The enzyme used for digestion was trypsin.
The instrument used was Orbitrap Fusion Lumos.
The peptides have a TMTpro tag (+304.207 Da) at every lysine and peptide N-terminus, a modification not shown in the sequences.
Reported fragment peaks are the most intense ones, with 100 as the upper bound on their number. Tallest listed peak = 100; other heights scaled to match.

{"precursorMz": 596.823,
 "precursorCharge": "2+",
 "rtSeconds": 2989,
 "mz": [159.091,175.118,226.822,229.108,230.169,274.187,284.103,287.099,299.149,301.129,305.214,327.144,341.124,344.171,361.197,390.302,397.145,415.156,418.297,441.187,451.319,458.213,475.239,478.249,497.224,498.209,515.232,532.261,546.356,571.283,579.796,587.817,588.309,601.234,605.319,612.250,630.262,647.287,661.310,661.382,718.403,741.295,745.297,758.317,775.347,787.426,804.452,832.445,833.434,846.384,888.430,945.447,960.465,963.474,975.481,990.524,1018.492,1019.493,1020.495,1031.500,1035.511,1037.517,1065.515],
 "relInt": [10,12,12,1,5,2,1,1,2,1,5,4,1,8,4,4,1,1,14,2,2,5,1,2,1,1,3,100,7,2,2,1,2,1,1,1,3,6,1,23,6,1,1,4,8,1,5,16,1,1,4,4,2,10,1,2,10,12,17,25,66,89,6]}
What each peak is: Imm-W 159.091; y1 175.118; internal DGN 287.099; internal NW 301.129; cleaved tag 305.214; y2-NH3 344.171; y2 361.197; a1 390.302; internal QDGN 415.156; b1 418.297; y3-NH3 458.213; y3 475.239; y4-NH3 515.232; y4 532.261; b2 546.356; precursor-H2O 2+ 587.817; precursor-NH3 2+ 588.309; y5-NH3 630.262; y5 647.287; b3 661.382; b4 718.403; y6-NH3 758.317; y6 775.347; a5 804.452; b5 832.445
Peptide candidates: {"LQDGNWR": "almost certain, 99%"}
Molecular formula: C46[13C]7H82N14[15N]2O15
Theoretical neutral mass: 1191.6321 Da
Share of listed intensity explained: 46%
Backbone bonds with an ion: 6 of 6
Precursor neutral mass: 1191.631 Da
Order not shown by the fragments: none